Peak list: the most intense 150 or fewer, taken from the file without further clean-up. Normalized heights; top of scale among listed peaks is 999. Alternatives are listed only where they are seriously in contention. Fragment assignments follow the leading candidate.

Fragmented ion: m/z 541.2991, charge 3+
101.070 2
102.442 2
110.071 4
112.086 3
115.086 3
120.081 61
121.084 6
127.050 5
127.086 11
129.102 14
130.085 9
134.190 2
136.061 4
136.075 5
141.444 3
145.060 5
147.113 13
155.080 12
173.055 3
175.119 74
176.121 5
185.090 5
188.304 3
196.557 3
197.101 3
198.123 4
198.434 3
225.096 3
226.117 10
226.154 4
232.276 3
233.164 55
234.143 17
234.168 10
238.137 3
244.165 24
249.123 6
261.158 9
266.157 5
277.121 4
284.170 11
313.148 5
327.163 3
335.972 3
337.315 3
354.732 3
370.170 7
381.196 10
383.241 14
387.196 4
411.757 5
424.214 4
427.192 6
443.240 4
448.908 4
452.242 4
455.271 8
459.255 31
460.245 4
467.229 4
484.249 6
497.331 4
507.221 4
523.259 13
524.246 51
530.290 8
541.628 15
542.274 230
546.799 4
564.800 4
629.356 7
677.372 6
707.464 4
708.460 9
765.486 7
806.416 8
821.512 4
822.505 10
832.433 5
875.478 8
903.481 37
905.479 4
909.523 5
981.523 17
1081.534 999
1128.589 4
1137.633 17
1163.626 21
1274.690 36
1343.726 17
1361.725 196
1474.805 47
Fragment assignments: 147.113 [y1], 234.143 [y2], 459.255 [y4], 530.290 [y5], 629.356 [y6], 981.523 [y10], 1137.633 [y11], 1274.690 [y12], 1361.725 [y13], 1474.805 [y14], 261.158 [b2], 546.799 [b10^2], 1163.626 [b11], 129.102 [y1-H2O], 130.085 [y1-NH3], 1343.726 [y13-H2O], 467.229 [b4-H2O], 233.164 [a2], 313.148 [internal PQS], 381.196 [internal SHR], 101.070 [imm. Q], 110.071 [imm. H], 112.086 [imm. R-NH3], 120.081 [imm. F], 121.084 [imm. F isotope], 234.168 [a2 isotope]
Proposed peptides:
* FLSHRPGPTVAPQSK (almost certain, 99%)
Mods: none
Elemental formula: C73H116N22O20
Monoisotopic mass: 1620.8736 Da
Error: +1.1 ppm
Matched intensity: 26%
Precursor neutral mass: 1620.875 Da
Order not shown by the fragments: P6-T9, P12-Q13

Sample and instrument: Digestion enzyme: trypsin. The instrument used was Orbitrap Fusion Lumos.